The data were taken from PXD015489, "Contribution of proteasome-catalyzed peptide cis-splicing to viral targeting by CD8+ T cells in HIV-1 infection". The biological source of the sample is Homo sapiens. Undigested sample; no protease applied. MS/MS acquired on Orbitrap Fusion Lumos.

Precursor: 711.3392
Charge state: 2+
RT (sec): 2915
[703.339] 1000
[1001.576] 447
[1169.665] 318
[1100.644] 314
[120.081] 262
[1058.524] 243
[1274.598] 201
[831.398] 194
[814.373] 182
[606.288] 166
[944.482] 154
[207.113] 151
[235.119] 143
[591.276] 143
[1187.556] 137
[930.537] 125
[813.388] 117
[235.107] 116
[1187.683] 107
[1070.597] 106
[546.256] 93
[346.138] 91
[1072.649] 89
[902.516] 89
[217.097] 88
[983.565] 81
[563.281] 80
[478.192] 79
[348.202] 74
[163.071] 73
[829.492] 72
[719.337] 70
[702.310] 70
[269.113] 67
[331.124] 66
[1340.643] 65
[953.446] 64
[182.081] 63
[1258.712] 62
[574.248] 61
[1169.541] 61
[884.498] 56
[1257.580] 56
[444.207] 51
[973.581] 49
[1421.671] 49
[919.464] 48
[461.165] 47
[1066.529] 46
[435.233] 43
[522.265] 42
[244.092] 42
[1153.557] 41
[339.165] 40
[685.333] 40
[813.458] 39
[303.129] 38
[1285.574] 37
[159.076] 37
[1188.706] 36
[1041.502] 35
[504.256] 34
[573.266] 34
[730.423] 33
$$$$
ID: FSENLQPHISSY
Match confidence: confident
Close rivals: none found
Mods: none | Monoisotopic mass: 1420.6623 Da | Mass error: +1.1 ppm | Share of listed intensity explained: 64% | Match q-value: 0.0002 | Protein: Importin-4 (IPO4, Q8TEX9) | Protein's organism: Homo sapiens | Precursor neutral mass: 1420.664 Da | Stretches of unproven order: none
Annotated peaks:
703.339: y6
120.081: Imm-F
1058.524: y9
1274.598: y11
831.398: y7
814.373: y7-NH3
606.288: y5
944.482: y8
207.113: a2
235.119: internal PH
591.276: b5
1187.556: y10
813.388: y7-H2O
235.107: b2
346.138: b3-H2O
217.097: b2-H2O
563.281: a5
478.192: b4
348.202: internal PHI
719.337: b6
702.310: b6-NH3
269.113: y2
331.124: internal SEN
953.446: b8
182.081: y1
574.248: b5-NH3
1257.580: y11-NH3
444.207: internal SENL
1421.671: parent
461.165: b4-NH3
1066.529: b9
435.233: internal PHIS
522.265: internal PHISS
244.092: internal EN
1153.557: b10
685.333: y6-H2O
1041.502: y9-NH3
573.266: b5-H2O